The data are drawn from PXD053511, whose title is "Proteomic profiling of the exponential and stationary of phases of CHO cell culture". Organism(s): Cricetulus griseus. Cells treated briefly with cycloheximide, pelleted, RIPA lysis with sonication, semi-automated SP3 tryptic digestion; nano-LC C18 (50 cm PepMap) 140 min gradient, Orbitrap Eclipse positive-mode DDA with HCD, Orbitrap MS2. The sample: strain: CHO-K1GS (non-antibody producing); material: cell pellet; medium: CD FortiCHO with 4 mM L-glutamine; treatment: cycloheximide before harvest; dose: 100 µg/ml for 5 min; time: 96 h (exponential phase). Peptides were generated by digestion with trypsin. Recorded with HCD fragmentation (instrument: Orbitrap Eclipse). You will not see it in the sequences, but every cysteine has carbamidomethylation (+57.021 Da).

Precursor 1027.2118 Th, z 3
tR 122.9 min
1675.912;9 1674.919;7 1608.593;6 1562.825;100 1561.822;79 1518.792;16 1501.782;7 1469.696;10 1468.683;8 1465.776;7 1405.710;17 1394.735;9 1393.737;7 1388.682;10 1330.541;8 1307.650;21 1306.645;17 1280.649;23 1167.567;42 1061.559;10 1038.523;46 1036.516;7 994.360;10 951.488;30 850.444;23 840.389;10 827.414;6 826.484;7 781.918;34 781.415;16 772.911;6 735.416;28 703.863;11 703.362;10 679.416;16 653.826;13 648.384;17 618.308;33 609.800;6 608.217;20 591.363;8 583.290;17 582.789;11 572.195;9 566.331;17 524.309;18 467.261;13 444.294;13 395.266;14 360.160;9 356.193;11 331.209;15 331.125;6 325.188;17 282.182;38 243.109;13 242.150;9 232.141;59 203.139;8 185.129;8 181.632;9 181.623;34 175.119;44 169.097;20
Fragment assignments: [(175.119, "y1 +R"), (232.141, "y2 +G"), (331.209, "y3 +V"), (444.294, "y4 +L"), (591.363, "y5 +F"), (648.384, "y6 +G"), (735.416, "y7 +S"), (850.444, "y8 +D"), (951.488, "y9 +T"), (1038.523, "y10 +S"), (1167.567, "y11 +E"), (1280.649, "y12 +L"), (1393.737, "y13 +L"), (1561.822, "y15 +PA"), (781.415, "y15++"), (1674.919, "y16 +I"), (243.109, "b3 +ANG"), (356.193, "b4 +I"), (840.389, "b8"), (1036.516, "b10 +PV"), (1306.645, "b13 +QAA"), (1405.710, "b14 +V"), (1518.792, "b15 +I"), (1388.682, "b14-NH3"), (1501.782, "b15-NH3"), (169.097, "int PA"), (185.129, "int AL"), (242.150, "int AAV"), (282.182, "int IPA"), (325.188, "int PVQ"), (395.266, "int IPAL"), (467.261, "int PVQAA"), (524.309, "int PALLE"), (566.331, "int PVQAAV"), (1307.650, "b13 M+1"), (1394.735, "y13 M+1"), (1562.825, "y15 M+1"), (1675.912, "y16 M+1")]
Ranking:
  ANGISSYFPVQAAVIPALLESTDSGFLVGR (prob. 0.99)
PTMs: none; Precursor error: +3.6 ppm; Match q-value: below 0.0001